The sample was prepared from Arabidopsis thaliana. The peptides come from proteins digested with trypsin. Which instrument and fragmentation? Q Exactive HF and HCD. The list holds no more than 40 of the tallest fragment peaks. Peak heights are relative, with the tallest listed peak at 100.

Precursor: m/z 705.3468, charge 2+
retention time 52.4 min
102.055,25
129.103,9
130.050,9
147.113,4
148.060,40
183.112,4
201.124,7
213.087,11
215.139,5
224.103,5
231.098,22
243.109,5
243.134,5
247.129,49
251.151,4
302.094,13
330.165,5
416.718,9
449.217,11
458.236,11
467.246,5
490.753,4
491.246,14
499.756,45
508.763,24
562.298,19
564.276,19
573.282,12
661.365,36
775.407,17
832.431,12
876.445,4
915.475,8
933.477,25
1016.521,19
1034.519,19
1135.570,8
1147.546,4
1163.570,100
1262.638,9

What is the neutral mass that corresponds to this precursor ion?
The expression (m/z − 1.00728) × 2 evaluates to 1408.679 Da.

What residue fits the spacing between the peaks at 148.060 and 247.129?
For a gap of 99.069, the match is valine (V), with residue mass 99.068.

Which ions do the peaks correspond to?
y1 +E = 148.060; y2 +V = 247.129; b3 +RYE = 449.217; b4 +I = 562.298; b5 +V = 661.365; b6 +N = 775.407; b7 +G = 832.431; b7^2 = 416.718; b8 +T = 933.477; b8^2 = 467.246; b9 +T = 1034.519; b10 +E = 1163.570; b11 +V = 1262.638; y1-18 = 130.050; b8-18 = 915.475; b8-18^2 = 458.236; b9-18 = 1016.521; b9-18^2 = 508.763; b10-18^2 = 573.282; a10 = 1135.570; int. TE-18 = 213.087; int. EI-28 = 215.139; int. TE = 231.098; int. EI = 243.134; int. TEV = 330.165; Imm-E = 102.055

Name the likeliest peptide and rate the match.
RYEIVNGTTEVE (prob. 99%)

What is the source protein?
Nucleosome assembly protein 1;1 (NAP1;1, Q9SZI2), residues 94 to 105 (shared; other genes: 4).